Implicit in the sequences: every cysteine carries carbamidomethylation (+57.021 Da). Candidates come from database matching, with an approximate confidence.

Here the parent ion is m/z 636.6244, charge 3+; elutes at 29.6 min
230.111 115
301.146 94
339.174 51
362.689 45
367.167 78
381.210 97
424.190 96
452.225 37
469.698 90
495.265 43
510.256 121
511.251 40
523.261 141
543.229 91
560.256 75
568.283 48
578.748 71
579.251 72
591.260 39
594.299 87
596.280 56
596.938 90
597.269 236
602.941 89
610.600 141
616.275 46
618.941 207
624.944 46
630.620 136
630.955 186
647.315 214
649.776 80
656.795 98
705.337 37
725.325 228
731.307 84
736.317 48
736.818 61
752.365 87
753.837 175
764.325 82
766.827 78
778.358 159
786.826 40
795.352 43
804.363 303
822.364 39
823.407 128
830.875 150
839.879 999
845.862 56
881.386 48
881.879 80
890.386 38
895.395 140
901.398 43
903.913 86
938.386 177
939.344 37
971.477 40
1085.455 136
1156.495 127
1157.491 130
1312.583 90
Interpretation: TQATGHGVAFCMHEYAK
How sure: 99%
Could also be: none
Modifications: only the fixed ones; Elemental formula: C82H122N24O25S2; Calculated monoisotopic mass: 1906.8454 Da; Intensity explained: 69%; Bond coverage: 15 of 16; Observed mass: 1906.851 Da
Peak identities:
230.111 115 b2
301.146 94 unassigned
339.174 51 unassigned
362.689 45 unassigned
367.167 78 unassigned
381.210 97 y3
424.190 96 unassigned
452.225 37 unassigned
469.698 90 y7++
495.265 43 unassigned
510.256 121 y4
511.251 40 unassigned
523.261 141 unassigned
543.229 91 y8++
560.256 75 y15+++
568.283 48 a6
578.748 71 y9++
579.251 72 b6-NH3
591.260 39 unassigned
594.299 87 unassigned
596.280 56 b6
596.938 90 unassigned
597.269 236 unassigned
602.941 89 y16+++
610.600 141 unassigned
616.275 46 unassigned
618.941 207 unassigned
624.944 46 unassigned
630.620 136 parent-H2O+++
630.955 186 parent-NH3+++
647.315 214 y5
649.776 80 unassigned
656.795 98 y11++
705.337 37 unassigned
725.325 228 y12++
731.307 84 unassigned
736.317 48 unassigned
736.818 61 unassigned
752.365 87 b8
753.837 175 y13++
764.325 82 b14++
766.827 78 unassigned
778.358 159 y6
786.826 40 unassigned
795.352 43 y14-H2O++
804.363 303 y14++
822.364 39 unassigned
823.407 128 b9
830.875 150 y15-H2O++
839.879 999 y15++
845.862 56 b15++
881.386 48 b16++
881.879 80 unassigned
890.386 38 unassigned
895.395 140 y16-NH3++
901.398 43 unassigned
903.913 86 y16++
938.386 177 y7
939.344 37 unassigned
971.477 40 unassigned
1085.455 136 y8
1156.495 127 y9
1157.491 130 y9 13C
1312.583 90 y11

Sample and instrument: The specimen is from Candidatus Lokiarchaeum ossiferum. Sample details: material: formaldehyde-crosslinked cell lysate; treatment: anti-Lokiactin antibody pull-down; extract: immunoprecipitation, on-bead digest. Peptides were generated by digestion with trypsin. Measurements were performed with timsTOF HT as the instrument.